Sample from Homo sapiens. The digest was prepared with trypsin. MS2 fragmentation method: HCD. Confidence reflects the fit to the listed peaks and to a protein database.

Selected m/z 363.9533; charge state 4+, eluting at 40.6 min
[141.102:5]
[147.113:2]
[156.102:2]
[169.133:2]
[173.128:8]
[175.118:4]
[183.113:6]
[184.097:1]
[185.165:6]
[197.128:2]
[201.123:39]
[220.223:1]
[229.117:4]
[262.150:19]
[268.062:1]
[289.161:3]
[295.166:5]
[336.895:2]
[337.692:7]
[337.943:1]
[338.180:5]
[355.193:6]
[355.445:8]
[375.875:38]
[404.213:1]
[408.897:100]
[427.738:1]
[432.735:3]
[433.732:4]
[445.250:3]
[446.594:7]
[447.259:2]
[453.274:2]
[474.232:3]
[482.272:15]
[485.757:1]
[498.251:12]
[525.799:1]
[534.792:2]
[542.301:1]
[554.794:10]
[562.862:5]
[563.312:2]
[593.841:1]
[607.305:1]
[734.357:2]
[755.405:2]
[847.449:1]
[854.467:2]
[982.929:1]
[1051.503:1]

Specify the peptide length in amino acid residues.
Residues: 12.

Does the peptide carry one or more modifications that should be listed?
Negative.

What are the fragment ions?
y10+++ 408.897 | a2 201.123 | y9+++ 375.875 | y2 262.150 | y8-NH3++ 498.251 | y9-NH3++ 554.794 | y11+++ 446.594 | b6-NH3++ 355.193 | y7+++ 295.166 | y8+++ 338.180 | y1 175.118 | b2 229.117 | y7-NH3++ 433.732 | y4 474.232 | y9++ 563.312

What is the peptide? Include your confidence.
#1 DLVIERPRPDSR (prob. 0.99)

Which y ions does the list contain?
y1, y2, y4, y7, y8, y9, y10 and y11.

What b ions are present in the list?
b2.